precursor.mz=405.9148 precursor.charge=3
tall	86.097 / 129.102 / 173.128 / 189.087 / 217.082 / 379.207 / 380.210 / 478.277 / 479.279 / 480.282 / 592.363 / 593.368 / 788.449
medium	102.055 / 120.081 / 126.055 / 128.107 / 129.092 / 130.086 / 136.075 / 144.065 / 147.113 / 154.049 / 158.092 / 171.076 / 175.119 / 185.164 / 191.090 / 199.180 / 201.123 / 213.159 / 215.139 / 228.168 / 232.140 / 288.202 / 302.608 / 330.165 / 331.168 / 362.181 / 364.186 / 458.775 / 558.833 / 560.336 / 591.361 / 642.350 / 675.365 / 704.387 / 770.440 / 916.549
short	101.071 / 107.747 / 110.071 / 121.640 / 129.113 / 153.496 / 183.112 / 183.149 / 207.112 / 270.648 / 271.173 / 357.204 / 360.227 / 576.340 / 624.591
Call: VTVKIDSLNVK (0.99)
PTMs: none
Mass error: -0.7 ppm
Share of listed intensity explained: 29%
Cleavages seen: 8 of 10
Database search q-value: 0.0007
Protein match: Uncharacterized protein (ASPBRDRAFT_119451, A0A1L9USW0)
Residues: 619-629
Organism: Aspergillus brasiliensis
Measured neutral mass: 1214.723 Da
Fragment ions: 129.102 = y1-H2O, 86.097 = imm(L/I), 173.128 = a2, 788.449 = y7, 675.365 = y6, 458.775 = y8^2+, 916.549 = y8, 201.123 = b2, 147.113 = y1, 130.086 = y1-NH3, 558.833 = y10^2+, 560.336 = y5, 228.168 = y2-H2O, 770.440 = y7-H2O, 360.227 = y3, 183.112 = b2-H2O

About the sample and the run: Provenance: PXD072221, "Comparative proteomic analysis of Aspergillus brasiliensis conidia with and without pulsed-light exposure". The sample originates from Aspergillus brasiliensis CBS 101740. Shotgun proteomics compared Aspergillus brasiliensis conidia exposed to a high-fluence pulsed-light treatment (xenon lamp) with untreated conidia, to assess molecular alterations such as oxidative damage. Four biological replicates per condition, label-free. Experimental condition: strain: CBS 101740; material: conidia; treatment: untreated control; dose: 0 J/cm2. Protease: trypsin. Recorded on Q Exactive HF.